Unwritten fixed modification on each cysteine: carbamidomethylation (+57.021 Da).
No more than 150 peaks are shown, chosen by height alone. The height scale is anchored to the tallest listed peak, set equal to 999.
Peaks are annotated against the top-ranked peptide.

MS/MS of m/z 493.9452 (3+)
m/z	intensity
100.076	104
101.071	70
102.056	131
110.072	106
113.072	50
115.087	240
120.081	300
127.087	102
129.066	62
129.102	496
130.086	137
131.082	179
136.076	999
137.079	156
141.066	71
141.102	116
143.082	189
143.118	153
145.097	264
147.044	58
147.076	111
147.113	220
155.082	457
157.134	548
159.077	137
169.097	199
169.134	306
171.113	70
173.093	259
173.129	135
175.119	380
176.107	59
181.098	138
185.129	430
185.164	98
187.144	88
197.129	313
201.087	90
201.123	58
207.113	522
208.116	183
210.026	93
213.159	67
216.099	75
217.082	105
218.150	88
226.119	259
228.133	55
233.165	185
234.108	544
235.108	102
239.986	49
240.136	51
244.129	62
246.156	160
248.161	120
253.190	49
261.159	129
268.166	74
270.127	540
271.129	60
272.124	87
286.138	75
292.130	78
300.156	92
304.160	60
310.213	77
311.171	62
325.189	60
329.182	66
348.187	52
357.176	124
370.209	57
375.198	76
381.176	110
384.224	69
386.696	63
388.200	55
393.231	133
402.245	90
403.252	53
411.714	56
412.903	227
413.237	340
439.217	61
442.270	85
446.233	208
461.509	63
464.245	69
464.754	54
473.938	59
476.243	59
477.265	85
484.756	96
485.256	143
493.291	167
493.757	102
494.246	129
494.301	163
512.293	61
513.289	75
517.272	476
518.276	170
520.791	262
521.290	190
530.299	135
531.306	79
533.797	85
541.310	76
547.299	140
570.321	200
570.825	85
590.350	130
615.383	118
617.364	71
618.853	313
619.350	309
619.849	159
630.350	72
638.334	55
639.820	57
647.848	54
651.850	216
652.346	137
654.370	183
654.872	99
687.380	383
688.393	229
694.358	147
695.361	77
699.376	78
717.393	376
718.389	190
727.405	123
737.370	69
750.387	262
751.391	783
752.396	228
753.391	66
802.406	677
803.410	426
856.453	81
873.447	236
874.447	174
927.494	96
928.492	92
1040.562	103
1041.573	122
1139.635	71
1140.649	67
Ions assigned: 147.113: y1 +K; 248.161: y2 +T; 590.350: y6; 727.405: y7 +H; 856.453: y8 +E; 927.494: y9 +A; 464.245: y9++; 1040.562: y10 +L; 520.791: y10++; 1139.635: y11 +V; 570.321: y11++; 618.853: y12++ +P; 412.903: y12+++; 654.370: y13++ +A; 173.093: b2 +AT; 244.129: b3 +A; 129.102: y1-H2O; 130.086: y1-NH3; 155.082: b2-H2O; 226.119: b3-H2O; 145.097: a2; 102.056: imm E; 110.072: imm H; 413.237: y12+++ isotope; 521.290: y10++ isotope; 570.825: y11++ isotope; 619.350: y12++ isotope; 619.849: y12++ 2nd isotope; 654.872: y13++ isotope; 928.492: y9 isotope; 1041.573: y10 isotope
Peptide: ATAPVLAEHGATITK, 99%
Modified residues: none | Monoisotopic mass: 1478.8093 Da | Matched intensity: 24% | Cleavages seen: 10 of 14 | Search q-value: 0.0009 | Protein: Flavohemoprotein (hmp, A0AAW9CWL4) | Position in protein: 6-20 | Species: Burkholderia thailandensis | Neutral mass: 1478.814 Da

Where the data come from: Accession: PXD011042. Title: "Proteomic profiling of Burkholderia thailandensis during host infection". Species listed for the study: Homo sapiens and Burkholderia thailandensis. The study applies BONCAT labelling (azidonorleucine incorporated through an engineered methionyl-tRNA synthetase, then biotin click chemistry and streptavidin enrichment) to Burkholderia thailandensis. It profiles the bacterial proteome during infection of A549 human lung epithelial cells and compares it with bacterial monoculture in LB. Input lysates and enriched eluates were analysed, with three biological replicates per condition for the quantitative comparison. The protein sample was treated with trypsin for digestion. Tandem mass spectra were obtained on Q Exactive.